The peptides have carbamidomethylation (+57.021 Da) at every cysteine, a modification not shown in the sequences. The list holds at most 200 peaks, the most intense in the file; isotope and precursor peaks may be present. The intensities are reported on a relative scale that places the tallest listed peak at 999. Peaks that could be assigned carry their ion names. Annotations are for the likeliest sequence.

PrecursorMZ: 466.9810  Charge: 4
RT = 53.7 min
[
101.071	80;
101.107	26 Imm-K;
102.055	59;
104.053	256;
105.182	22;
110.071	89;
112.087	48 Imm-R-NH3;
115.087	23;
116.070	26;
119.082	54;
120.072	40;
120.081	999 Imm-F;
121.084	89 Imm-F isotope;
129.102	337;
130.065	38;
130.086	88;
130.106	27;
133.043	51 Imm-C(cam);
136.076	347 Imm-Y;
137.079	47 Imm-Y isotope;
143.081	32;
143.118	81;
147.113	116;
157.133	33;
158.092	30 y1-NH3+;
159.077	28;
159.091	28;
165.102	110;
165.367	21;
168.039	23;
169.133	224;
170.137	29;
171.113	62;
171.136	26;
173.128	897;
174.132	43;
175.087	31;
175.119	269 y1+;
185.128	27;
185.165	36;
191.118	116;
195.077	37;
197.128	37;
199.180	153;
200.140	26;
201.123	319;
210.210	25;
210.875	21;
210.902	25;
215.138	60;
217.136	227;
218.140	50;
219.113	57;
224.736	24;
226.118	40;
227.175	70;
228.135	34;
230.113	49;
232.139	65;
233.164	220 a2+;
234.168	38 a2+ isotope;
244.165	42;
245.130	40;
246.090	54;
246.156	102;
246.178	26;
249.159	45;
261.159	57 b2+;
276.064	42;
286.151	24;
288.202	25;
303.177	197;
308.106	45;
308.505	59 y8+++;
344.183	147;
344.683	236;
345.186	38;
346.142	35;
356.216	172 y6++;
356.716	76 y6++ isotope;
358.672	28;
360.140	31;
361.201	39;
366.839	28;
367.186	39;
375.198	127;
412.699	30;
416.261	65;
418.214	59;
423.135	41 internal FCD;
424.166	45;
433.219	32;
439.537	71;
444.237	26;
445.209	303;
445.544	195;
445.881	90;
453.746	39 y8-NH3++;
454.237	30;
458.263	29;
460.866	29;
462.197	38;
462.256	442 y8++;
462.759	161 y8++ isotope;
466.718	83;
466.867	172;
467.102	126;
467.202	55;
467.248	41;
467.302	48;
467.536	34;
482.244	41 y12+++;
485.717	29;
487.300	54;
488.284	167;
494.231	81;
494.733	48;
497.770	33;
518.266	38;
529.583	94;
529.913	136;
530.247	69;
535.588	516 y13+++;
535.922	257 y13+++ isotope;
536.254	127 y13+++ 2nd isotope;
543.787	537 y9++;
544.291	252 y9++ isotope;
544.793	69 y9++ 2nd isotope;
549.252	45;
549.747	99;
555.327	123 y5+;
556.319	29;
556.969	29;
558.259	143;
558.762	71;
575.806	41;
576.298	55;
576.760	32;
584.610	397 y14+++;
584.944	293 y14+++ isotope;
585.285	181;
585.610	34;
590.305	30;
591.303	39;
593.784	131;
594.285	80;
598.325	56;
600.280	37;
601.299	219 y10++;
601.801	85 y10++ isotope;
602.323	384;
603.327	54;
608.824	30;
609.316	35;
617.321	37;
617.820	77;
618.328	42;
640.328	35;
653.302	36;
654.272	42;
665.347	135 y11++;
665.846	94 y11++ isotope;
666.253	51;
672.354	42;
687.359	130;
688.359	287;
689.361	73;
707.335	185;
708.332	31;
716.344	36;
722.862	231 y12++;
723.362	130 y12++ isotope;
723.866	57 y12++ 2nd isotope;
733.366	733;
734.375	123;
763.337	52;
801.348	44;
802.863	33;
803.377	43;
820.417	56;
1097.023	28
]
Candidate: LFCDKDYPDRPPSVR
Confidence in the match: 99%
Modifications: only the fixed ones
Molecular formula: C82H125N23O25S
Precursor mass error: +0.6 ppm
Intensity explained: 36%
Bonds covered: 10 of 14
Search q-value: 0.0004
From protein: UBC core domain-containing protein (AXG93_815s1350, A0A176W208)
Residues: 68-82
Stretches of unproven order: P8-D9, P11-V14

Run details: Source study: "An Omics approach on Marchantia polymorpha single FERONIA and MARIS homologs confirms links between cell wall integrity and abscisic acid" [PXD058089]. Sample from Marchantia polymorpha. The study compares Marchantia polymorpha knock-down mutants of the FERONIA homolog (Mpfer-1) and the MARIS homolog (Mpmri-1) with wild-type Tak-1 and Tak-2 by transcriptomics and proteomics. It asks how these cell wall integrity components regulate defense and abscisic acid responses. Sample details: run type: fraction series; material: thallus with rhizoids; pooled conditions: Tak-1, Tak-2, Mpfer-1, Mpmri-1; extract: strong cation exchange fractionation; fraction: SCX fraction 8. Protein digestion was performed with trypsin. Setup: Q Exactive Plus, HCD.